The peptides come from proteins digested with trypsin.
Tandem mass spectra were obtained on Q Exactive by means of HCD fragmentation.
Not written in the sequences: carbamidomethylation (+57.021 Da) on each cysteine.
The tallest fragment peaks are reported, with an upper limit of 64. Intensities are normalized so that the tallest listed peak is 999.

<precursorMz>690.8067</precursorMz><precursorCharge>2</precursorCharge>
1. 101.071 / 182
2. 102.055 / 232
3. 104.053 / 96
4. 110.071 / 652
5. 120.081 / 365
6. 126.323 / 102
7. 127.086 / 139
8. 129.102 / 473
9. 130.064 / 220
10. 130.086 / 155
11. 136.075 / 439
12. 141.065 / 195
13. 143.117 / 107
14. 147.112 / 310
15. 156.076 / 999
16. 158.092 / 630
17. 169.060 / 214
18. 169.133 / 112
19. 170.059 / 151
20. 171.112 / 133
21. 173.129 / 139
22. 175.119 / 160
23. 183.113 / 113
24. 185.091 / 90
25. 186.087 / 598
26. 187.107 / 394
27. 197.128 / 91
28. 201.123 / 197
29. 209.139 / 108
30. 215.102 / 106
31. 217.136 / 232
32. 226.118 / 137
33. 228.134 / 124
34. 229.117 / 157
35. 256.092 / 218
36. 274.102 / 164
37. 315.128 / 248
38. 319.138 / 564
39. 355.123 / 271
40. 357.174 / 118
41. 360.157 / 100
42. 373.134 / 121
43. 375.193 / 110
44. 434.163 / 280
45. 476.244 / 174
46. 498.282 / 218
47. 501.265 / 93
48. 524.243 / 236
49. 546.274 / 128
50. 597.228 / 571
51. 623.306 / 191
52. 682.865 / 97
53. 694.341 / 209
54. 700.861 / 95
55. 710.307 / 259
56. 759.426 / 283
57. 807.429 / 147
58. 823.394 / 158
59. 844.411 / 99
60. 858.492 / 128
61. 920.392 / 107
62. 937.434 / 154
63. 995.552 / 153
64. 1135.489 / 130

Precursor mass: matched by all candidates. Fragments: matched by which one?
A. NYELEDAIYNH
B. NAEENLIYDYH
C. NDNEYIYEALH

B: NAEENLIYDYH.

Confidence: 0.99
Annotated peaks: 102.06 is imm E, 110.07 is imm H, 136.08 is imm Y, 156.08 is y1, 158.09 is a2, 169.06 is b2-NH3, 186.09 is b2, 228.13 is internal NL, 315.13 is b3, 319.14 is y2, 355.12 is internal EEN-H2O, 357.17 is internal ENL, 373.13 is internal EEN, 434.16 is y3, 597.23 is y4, 710.31 is y5, 823.39 is y6, 937.43 is y7